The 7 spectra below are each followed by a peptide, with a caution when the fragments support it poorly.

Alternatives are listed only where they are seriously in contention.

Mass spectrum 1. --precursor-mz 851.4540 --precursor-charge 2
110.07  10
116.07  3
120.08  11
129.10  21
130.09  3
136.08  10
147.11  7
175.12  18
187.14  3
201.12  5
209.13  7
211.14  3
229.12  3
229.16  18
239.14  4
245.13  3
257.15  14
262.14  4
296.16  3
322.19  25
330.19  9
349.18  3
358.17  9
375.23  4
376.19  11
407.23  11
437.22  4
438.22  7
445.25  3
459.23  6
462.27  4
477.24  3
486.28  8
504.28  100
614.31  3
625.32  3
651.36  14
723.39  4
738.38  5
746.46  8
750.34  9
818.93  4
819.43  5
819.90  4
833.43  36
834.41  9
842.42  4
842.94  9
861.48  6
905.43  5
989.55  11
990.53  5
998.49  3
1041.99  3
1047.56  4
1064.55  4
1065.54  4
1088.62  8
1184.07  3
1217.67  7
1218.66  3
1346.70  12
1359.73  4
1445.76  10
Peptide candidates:
1. [Acetyl]-TIVEEVQDGKVISSR, probability 0.85
2. other, probability 0.15
Explained intensity: 25%
Measured neutral mass: 1700.893 Da
Marked peaks:
110.07  10 "n/a"
116.07  3 "a1"
120.08  11 "n/a"
129.10  21 "n/a"
130.09  3 "n/a"
136.08  10 "n/a"
147.11  7 "n/a"
175.12  18 "y1"
187.14  3 "n/a"
201.12  5 "n/a"
209.13  7 "n/a"
211.14  3 "n/a"
229.12  3 "n/a"
229.16  18 "a2"
239.14  4 "b2-18"
245.13  3 "n/a"
257.15  14 "b2"
262.14  4 "n/a"
296.16  3 "n/a"
322.19  25 "n/a"
330.19  9 "n/a"
349.18  3 "y3"
358.17  9 "n/a"
375.23  4 "n/a"
376.19  11 "n/a"
407.23  11 "n/a"
437.22  4 "n/a"
438.22  7 "n/a"
445.25  3 "y4-17"
459.23  6 "n/a"
462.27  4 "y4"
477.24  3 "n/a"
486.28  8 "n/a"
504.28  100 "n/a"
614.31  3 "b5"
625.32  3 "n/a"
651.36  14 "n/a"
723.39  4 "y13^2"
738.38  5 "n/a"
746.46  8 "y7"
750.34  9 "n/a"
818.93  4 "n/a"
819.43  5 "n/a"
819.90  4 "n/a"
833.43  36 "n/a"
834.41  9 "n/a"
842.42  4 "n/a"
842.94  9 "prec-17^2"
861.48  6 "y8"
905.43  5 "n/a"
989.55  11 "y9"
990.53  5 "n/a"
998.49  3 "n/a"
1041.99  3 "n/a"
1047.56  4 "n/a"
1064.55  4 "n/a"
1065.54  4 "n/a"
1088.62  8 "y10"
1184.07  3 "n/a"
1217.67  7 "n/a"
1218.66  3 "n/a"
1346.70  12 "y12"
1359.73  4 "n/a"
1445.76  10 "y13"

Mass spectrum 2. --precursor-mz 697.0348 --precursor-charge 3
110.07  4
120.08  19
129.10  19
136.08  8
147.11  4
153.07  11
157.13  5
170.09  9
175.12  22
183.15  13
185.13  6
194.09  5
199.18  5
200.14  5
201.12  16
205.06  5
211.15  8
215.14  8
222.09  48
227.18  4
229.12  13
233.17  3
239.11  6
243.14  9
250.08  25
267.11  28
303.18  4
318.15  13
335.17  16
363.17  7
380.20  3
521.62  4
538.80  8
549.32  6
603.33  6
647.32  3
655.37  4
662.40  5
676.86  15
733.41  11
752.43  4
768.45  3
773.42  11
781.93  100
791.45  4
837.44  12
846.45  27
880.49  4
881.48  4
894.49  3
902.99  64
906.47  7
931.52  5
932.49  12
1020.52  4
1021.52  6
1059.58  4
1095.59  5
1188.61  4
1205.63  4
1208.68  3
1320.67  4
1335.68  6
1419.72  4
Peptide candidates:
1. VELEAKVDALN[Deamidated]DEINFLR, probability 0.30
2. other, probability 0.70
Measured neutral mass: 2088.083 Da
Marked peaks:
110.07  4 "n/a"
120.08  19 "imm. F"
129.10  19 "n/a"
136.08  8 "n/a"
147.11  4 "n/a"
153.07  11 "n/a"
157.13  5 "n/a"
170.09  9 "n/a"
175.12  22 "y1"
183.15  13 "n/a"
185.13  6 "n/a"
194.09  5 "n/a"
199.18  5 "n/a"
200.14  5 "n/a"
201.12  16 "a2"
205.06  5 "n/a"
211.15  8 "n/a"
215.14  8 "n/a"
222.09  48 "n/a"
227.18  4 "n/a"
229.12  13 "b2"
233.17  3 "n/a"
239.11  6 "n/a"
243.14  9 "n/a"
250.08  25 "n/a"
267.11  28 "n/a"
303.18  4 "n/a"
318.15  13 "n/a"
335.17  16 "n/a"
363.17  7 "n/a"
380.20  3 "n/a"
521.62  4 "n/a"
538.80  8 "n/a"
549.32  6 "y4"
603.33  6 "n/a"
647.32  3 "n/a"
655.37  4 "n/a"
662.40  5 "y5"
676.86  15 "n/a"
733.41  11 "n/a"
752.43  4 "b7-17"
768.45  3 "n/a"
773.42  11 "n/a"
781.93  100 "n/a"
791.45  4 "y6"
837.44  12 "n/a"
846.45  27 "n/a"
880.49  4 "n/a"
881.48  4 "n/a"
894.49  3 "n/a"
902.99  64 "n/a"
906.47  7 "y7"
931.52  5 "n/a"
932.49  12 "n/a"
1020.52  4 "n/a"
1021.52  6 "n/a"
1059.58  4 "n/a"
1095.59  5 "n/a"
1188.61  4 "y10-17"
1205.63  4 "y10"
1208.68  3 "n/a"
1320.67  4 "n/a"
1335.68  6 "n/a"
1419.72  4 "y12"

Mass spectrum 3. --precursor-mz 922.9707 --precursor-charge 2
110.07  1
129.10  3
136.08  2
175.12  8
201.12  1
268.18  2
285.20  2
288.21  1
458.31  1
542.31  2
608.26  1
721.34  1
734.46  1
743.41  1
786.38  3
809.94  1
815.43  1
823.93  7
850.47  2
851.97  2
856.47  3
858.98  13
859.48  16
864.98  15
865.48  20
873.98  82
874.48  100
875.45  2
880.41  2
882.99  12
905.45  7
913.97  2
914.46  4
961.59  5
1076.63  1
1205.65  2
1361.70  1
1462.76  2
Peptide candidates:
1. KRTSS[Phospho]EDNLYLAVLR, probability 0.50
2. KRTS[Phospho]SEDNLYLAVLR, probability 0.40
3. KRT[Phospho]SSEDNLYLAVLR, probability 0.05
Measured neutral mass: 1843.927 Da
Marked peaks (best match):
110.07  1 "n/a"
129.10  3 "n/a"
136.08  2 "imm. Y"
175.12  8 "y1"
201.12  1 "n/a"
268.18  2 "b2-17"
285.20  2 "b2"
288.21  1 "y2"
458.31  1 "y4"
542.31  2 "b5-98"
608.26  1 "n/a"
721.34  1 "y12-18^2"
734.46  1 "y6"
743.41  1 "n/a"
786.38  3 "b7-98"
809.94  1 "y14-98^2"
815.43  1 "n/a"
823.93  7 "n/a"
850.47  2 "n/a"
851.97  2 "n/a"
856.47  3 "n/a"
858.98  13 "n/a"
859.48  16 "n/a"
864.98  15 "n/a"
865.48  20 "n/a"
873.98  82 "prec-98^2"
874.48  100 "prec-98^2 M+1"
875.45  2 "n/a"
880.41  2 "n/a"
882.99  12 "n/a"
905.45  7 "n/a"
913.97  2 "prec-18^2"
914.46  4 "prec-17^2"
961.59  5 "y8"
1076.63  1 "n/a"
1205.65  2 "y10"
1361.70  1 "y12-98"
1462.76  2 "y13-98"

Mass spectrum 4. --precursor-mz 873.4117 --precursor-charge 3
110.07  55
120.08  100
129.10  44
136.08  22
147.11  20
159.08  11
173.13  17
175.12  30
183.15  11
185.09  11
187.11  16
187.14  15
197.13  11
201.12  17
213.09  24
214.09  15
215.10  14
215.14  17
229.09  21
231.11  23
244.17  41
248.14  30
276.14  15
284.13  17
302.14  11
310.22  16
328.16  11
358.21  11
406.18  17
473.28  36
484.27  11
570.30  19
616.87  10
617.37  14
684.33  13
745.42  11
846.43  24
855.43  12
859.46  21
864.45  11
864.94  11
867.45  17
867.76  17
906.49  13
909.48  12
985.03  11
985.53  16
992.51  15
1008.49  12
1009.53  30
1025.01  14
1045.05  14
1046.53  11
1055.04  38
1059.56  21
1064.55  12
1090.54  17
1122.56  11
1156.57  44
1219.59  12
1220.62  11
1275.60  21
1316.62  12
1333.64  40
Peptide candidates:
1. QFFM[Oxidation]EDIVLAN[Deamidated]HPDIFNPDNPK, probability 0.80
2. other, probability 0.20
Measured neutral mass: 2617.213 Da
Marked peaks:
110.07  55 "imm. H"
120.08  100 "imm. F"
129.10  44 "y1-18"
136.08  22 "n/a"
147.11  20 "y1"
159.08  11 "n/a"
173.13  17 "n/a"
175.12  30 "n/a"
183.15  11 "n/a"
185.09  11 "n/a"
187.11  16 "n/a"
187.14  15 "n/a"
197.13  11 "n/a"
201.12  17 "n/a"
213.09  24 "n/a"
214.09  15 "n/a"
215.10  14 "n/a"
215.14  17 "n/a"
229.09  21 "n/a"
231.11  23 "n/a"
244.17  41 "y2"
248.14  30 "a2"
276.14  15 "b2"
284.13  17 "n/a"
302.14  11 "n/a"
310.22  16 "n/a"
328.16  11 "n/a"
358.21  11 "y3"
406.18  17 "b3-17"
473.28  36 "n/a"
484.27  11 "n/a"
570.30  19 "y5"
616.87  10 "n/a"
617.37  14 "n/a"
684.33  13 "y6"
745.42  11 "n/a"
846.43  24 "y15^2"
855.43  12 "n/a"
859.46  21 "n/a"
864.45  11 "n/a"
864.94  11 "n/a"
867.45  17 "n/a"
867.76  17 "n/a"
906.49  13 "n/a"
909.48  12 "n/a"
985.03  11 "n/a"
985.53  16 "n/a"
992.51  15 "n/a"
1008.49  12 "n/a"
1009.53  30 "n/a"
1025.01  14 "y18^2"
1045.05  14 "n/a"
1046.53  11 "n/a"
1055.04  38 "n/a"
1059.56  21 "n/a"
1064.55  12 "n/a"
1090.54  17 "n/a"
1122.56  11 "n/a"
1156.57  44 "y10"
1219.59  12 "n/a"
1220.62  11 "n/a"
1275.60  21 "n/a"
1316.62  12 "n/a"
1333.64  40 "n/a"

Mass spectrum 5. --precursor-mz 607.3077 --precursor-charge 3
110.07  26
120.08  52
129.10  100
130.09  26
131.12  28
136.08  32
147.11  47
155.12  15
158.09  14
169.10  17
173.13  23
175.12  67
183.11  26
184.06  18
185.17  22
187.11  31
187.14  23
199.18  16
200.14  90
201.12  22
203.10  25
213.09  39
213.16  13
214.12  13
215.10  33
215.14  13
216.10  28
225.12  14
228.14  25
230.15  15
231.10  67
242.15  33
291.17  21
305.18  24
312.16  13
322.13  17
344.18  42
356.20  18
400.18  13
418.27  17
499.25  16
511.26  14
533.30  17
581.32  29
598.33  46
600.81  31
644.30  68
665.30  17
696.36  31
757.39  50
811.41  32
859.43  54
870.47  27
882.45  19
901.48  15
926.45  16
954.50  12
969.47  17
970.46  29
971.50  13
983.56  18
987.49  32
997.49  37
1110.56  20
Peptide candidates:
1. VDVNAPDVQAPDW[Oxidation]HLK, probability 0.35
2. other, probability 0.65
Measured neutral mass: 1818.901 Da
Marked peaks:
110.07  26 "imm. H"
120.08  52 "n/a"
129.10  100 "y1-18"
130.09  26 "y1-17"
131.12  28 "n/a"
136.08  32 "n/a"
147.11  47 "y1"
155.12  15 "n/a"
158.09  14 "n/a"
169.10  17 "n/a"
173.13  23 "n/a"
175.12  67 "n/a"
183.11  26 "n/a"
184.06  18 "n/a"
185.17  22 "n/a"
187.11  31 "a2"
187.14  23 "n/a"
199.18  16 "n/a"
200.14  90 "n/a"
201.12  22 "n/a"
203.10  25 "n/a"
213.09  39 "n/a"
213.16  13 "n/a"
214.12  13 "n/a"
215.10  33 "b2"
215.14  13 "n/a"
216.10  28 "n/a"
225.12  14 "n/a"
228.14  25 "n/a"
230.15  15 "n/a"
231.10  67 "n/a"
242.15  33 "n/a"
291.17  21 "n/a"
305.18  24 "n/a"
312.16  13 "n/a"
322.13  17 "n/a"
344.18  42 "n/a"
356.20  18 "n/a"
400.18  13 "n/a"
418.27  17 "n/a"
499.25  16 "b5"
511.26  14 "n/a"
533.30  17 "n/a"
581.32  29 "y4-18"
598.33  46 "n/a"
600.81  31 "n/a"
644.30  68 "n/a"
665.30  17 "n/a"
696.36  31 "n/a"
757.39  50 "n/a"
811.41  32 "y6"
859.43  54 "n/a"
870.47  27 "n/a"
882.45  19 "y7"
901.48  15 "n/a"
926.45  16 "n/a"
954.50  12 "n/a"
969.47  17 "n/a"
970.46  29 "n/a"
971.50  13 "n/a"
983.56  18 "n/a"
987.49  32 "n/a"
997.49  37 "n/a"
1110.56  20 "n/a"

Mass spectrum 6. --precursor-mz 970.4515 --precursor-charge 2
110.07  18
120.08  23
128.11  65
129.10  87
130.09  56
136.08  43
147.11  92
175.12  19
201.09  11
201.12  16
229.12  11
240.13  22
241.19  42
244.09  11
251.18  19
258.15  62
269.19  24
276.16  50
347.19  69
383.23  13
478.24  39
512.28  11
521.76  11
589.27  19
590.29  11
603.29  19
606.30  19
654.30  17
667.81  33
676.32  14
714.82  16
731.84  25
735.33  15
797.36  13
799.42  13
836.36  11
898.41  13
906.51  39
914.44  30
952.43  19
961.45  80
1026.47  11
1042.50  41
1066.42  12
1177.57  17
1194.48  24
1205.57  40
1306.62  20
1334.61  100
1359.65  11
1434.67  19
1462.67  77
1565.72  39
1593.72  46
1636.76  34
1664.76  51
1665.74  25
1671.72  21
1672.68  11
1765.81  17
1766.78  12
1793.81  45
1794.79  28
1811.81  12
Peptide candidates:
1. [Acetyl]-ILNEMRDQYEQMAEK, probability 0.70
2. other, probability 0.30
Measured neutral mass: 1938.888 Da
Marked peaks:
110.07  18 "n/a"
120.08  23 "n/a"
128.11  65 "a1"
129.10  87 "y1-18"
130.09  56 "y1-17"
136.08  43 "imm. Y"
147.11  92 "y1"
175.12  19 "n/a"
201.09  11 "AE internal"
201.12  16 "n/a"
229.12  11 "n/a"
240.13  22 "n/a"
241.19  42 "a2"
244.09  11 "NE internal"
251.18  19 "b2-18"
258.15  62 "y2-18"
269.19  24 "b2"
276.16  50 "y2"
347.19  69 "y3"
383.23  13 "b3"
478.24  39 "y4"
512.28  11 "b4"
521.76  11 "b8^2"
589.27  19 "y5-17"
590.29  11 "n/a"
603.29  19 "b9^2"
606.30  19 "y5"
654.30  17 "n/a"
667.81  33 "b10^2"
676.32  14 "n/a"
714.82  16 "y11^2"
731.84  25 "b11^2"
735.33  15 "y6"
797.36  13 "b12^2"
799.42  13 "b6"
836.36  11 "y13^2"
898.41  13 "y7"
906.51  39 "n/a"
914.44  30 "b7"
952.43  19 "n/a"
961.45  80 "prec-18^2"
1026.47  11 "y8"
1042.50  41 "b8"
1066.42  12 "n/a"
1177.57  17 "a9"
1194.48  24 "n/a"
1205.57  40 "b9"
1306.62  20 "a10"
1334.61  100 "b10"
1359.65  11 "n/a"
1434.67  19 "a11"
1462.67  77 "b11"
1565.72  39 "a12"
1593.72  46 "b12"
1636.76  34 "a13"
1664.76  51 "b13"
1665.74  25 "n/a"
1671.72  21 "y13"
1672.68  11 "n/a"
1765.81  17 "a14"
1766.78  12 "y14-18"
1793.81  45 "b14"
1794.79  28 "n/a"
1811.81  12 "n/a"

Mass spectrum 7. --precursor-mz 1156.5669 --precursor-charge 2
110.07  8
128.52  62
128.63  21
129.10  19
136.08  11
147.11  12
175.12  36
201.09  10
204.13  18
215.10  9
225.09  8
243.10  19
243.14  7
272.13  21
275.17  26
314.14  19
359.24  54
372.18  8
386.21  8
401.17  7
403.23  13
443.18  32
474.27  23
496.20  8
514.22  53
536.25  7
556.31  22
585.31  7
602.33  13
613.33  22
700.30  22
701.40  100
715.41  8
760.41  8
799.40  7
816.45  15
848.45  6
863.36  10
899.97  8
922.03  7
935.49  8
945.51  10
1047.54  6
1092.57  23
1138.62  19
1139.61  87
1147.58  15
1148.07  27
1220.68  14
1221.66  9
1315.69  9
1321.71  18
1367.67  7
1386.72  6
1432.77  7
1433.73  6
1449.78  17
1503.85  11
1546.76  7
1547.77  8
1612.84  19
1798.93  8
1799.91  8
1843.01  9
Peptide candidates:
1. [Acetyl]-AEAEAWYQTKFETLQAQAGK, probability 0.85
2. other, probability 0.15
Explained intensity: 49%
Measured neutral mass: 2311.119 Da
Marked peaks:
110.07  8 "n/a"
128.52  62 "n/a"
128.63  21 "n/a"
129.10  19 "y1-18"
136.08  11 "imm. Y"
147.11  12 "y1"
175.12  36 "n/a"
201.09  10 "EA internal"
204.13  18 "y2"
215.10  9 "a2"
225.09  8 "b2-18"
243.10  19 "b2"
243.14  7 "n/a"
272.13  21 "AEA internal"
275.17  26 "y3"
314.14  19 "b3"
359.24  54 "n/a"
372.18  8 "n/a"
386.21  8 "y4-17"
401.17  7 "EAEA internal"
403.23  13 "y4"
443.18  32 "b4"
474.27  23 "y5"
496.20  8 "b5-18"
514.22  53 "b5"
536.25  7 "n/a"
556.31  22 "n/a"
585.31  7 "y6-17"
602.33  13 "y6"
613.33  22 "n/a"
700.30  22 "b6"
701.40  100 "n/a"
715.41  8 "y7"
760.41  8 "n/a"
799.40  7 "n/a"
816.45  15 "y8"
848.45  6 "n/a"
863.36  10 "b7"
899.97  8 "y15^2"
922.03  7 "n/a"
935.49  8 "y16^2"
945.51  10 "y9"
1047.54  6 "n/a"
1092.57  23 "y10"
1138.62  19 "n/a"
1139.61  87 "n/a"
1147.58  15 "n/a"
1148.07  27 "prec-17^2"
1220.68  14 "y11"
1221.66  9 "n/a"
1315.69  9 "n/a"
1321.71  18 "y12"
1367.67  7 "n/a"
1386.72  6 "n/a"
1432.77  7 "y13-17"
1433.73  6 "n/a"
1449.78  17 "y13"
1503.85  11 "n/a"
1546.76  7 "n/a"
1547.77  8 "n/a"
1612.84  19 "y14"
1798.93  8 "y15"
1799.91  8 "n/a"
1843.01  9 "n/a"

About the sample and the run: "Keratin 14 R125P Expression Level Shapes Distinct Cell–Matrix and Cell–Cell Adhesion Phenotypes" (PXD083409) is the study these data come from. The material is from Homo sapiens. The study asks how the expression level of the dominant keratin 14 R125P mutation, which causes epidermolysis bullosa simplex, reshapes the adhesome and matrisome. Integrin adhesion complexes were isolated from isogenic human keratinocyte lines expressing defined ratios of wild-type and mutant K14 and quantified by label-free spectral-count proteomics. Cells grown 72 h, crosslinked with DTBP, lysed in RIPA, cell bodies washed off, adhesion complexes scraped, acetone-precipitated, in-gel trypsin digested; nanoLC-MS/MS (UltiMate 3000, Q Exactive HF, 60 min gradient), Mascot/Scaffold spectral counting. Sample conditions: material: integrin adhesion complexes from keratinocytes; time: 72 h culture; extract: DTBP-crosslinked integrin adhesion complex isolation, in-gel trypsin digestion. Proteins were subjected to digestion with trypsin. The measurements were made on Q Exactive HF.